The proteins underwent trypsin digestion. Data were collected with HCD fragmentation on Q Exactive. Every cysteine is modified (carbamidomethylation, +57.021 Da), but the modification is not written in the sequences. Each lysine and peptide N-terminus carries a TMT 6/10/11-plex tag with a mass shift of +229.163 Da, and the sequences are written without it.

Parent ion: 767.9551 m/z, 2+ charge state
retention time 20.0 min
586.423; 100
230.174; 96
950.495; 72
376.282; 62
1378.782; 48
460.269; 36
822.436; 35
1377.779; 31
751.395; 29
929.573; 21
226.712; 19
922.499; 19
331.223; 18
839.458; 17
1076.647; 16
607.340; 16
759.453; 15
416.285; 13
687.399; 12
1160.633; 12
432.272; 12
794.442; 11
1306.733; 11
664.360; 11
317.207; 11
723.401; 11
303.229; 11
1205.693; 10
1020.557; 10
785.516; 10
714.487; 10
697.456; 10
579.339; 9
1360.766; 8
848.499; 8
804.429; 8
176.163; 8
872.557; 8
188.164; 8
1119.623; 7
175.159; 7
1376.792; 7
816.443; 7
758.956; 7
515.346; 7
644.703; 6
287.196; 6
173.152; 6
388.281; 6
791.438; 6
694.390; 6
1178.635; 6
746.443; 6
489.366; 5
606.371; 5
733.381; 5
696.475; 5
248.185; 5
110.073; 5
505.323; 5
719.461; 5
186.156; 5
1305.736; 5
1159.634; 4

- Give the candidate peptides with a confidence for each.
  - SVVGDELTEK (0.99)

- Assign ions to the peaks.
  230.174 is cleaved tag; 317.207 is b1; 376.282 is y1; 388.281 is a2; 505.323 is y2; 515.346 is b3; 606.371 is y3; 687.399 is b5; 719.461 is y4; 758.956 is parent-H2O^2+; 816.443 is b6; 848.499 is y5; 1020.557 is y7; 1119.623 is y8; 1159.634 is b9

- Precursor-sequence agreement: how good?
  Theoretical m/z = 767.9401, thus error = +19.6 ppm.

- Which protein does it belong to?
  (thale cress) hypothetical protein (AT9943_LOCUS18461, A0A7G2F653), residues 924 to 933; it is shared, with other genes numbering 6.

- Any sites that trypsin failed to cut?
  No, none.

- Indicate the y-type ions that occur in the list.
  y1, y2, y3, y4, y5, y7 and y8.